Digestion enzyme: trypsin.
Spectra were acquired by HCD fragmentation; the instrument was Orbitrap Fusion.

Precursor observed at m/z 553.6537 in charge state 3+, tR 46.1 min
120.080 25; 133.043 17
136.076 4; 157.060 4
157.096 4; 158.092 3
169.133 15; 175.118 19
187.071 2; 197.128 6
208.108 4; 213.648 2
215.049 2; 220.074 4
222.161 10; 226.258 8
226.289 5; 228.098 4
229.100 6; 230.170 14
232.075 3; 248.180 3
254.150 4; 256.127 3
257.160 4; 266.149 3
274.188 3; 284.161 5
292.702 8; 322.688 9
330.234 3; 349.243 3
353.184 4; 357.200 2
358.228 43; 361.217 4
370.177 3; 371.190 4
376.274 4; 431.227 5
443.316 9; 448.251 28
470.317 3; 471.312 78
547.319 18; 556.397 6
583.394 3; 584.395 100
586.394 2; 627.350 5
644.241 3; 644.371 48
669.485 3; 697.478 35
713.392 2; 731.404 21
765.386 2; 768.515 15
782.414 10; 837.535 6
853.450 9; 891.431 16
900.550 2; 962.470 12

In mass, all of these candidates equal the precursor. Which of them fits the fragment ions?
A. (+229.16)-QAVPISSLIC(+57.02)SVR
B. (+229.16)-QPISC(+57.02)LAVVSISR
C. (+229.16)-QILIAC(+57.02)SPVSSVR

Best fit: C
How many b and y ions does each candidate match? 4 for A, 2 for B and 15 for C.

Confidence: very strong, 99%
Fragment annotation: 133.043 [imm. C(cam)] | 158.092 [y1-NH3] | 169.133 [PV-CO internal] | 175.118 [y1] | 197.128 [PV internal] | 230.170 [whole tag] | 232.075 [AC(+57.02) internal] | 257.160 [y2-NH3] | 266.149 [SPV-H2O internal] | 274.188 [y2] | 284.161 [SPV internal] | 322.688 [y6++] | 330.234 [a1] | 357.200 [y7-H2O++] | 358.228 [b1] | 361.217 [y3] | 371.190 [SPVS internal] | 431.227 [y4-NH3] | 443.316 [a2] | 448.251 [y4] | 471.312 [b2] | 547.319 [y5] | 556.397 [a3] | 584.395 [b3] | 627.350 [y6-NH3] | 644.371 [y6] | 669.485 [a4] | 697.478 [b4] | 713.392 [y7-H2O] | 731.404 [y7] | 768.515 [b5] | 891.431 [y8] | 962.470 [y9]